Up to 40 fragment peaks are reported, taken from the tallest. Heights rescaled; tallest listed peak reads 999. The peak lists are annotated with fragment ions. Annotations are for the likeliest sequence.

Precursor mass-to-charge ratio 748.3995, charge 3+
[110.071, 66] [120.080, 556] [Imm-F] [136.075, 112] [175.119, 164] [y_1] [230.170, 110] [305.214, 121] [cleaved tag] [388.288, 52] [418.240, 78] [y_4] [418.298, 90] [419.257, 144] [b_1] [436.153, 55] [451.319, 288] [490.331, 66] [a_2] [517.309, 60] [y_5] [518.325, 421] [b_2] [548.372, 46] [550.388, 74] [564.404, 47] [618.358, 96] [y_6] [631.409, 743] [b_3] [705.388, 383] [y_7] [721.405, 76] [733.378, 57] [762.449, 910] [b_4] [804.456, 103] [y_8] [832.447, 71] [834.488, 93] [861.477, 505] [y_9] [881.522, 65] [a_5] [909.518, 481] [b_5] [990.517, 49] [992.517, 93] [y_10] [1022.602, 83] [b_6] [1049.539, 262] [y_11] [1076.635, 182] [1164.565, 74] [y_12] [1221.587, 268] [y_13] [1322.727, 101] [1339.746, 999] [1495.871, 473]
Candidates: {"(tmtpro)-NVIMFLGDGMGVSTVTAAR": "99%"}
PTMs: a TMTpro tag on the N-terminus | Monoisotopic mass: 2242.1774 Da

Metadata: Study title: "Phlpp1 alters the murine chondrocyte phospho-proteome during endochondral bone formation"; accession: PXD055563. Organism of origin: Mus musculus. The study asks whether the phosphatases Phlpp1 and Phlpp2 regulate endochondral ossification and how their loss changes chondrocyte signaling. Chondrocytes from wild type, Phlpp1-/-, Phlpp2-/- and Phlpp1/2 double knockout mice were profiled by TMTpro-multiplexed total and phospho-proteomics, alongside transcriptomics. Proteins were proteolysed with trypsin. The experiment used Orbitrap Fusion Lumos as its mass spectrometer.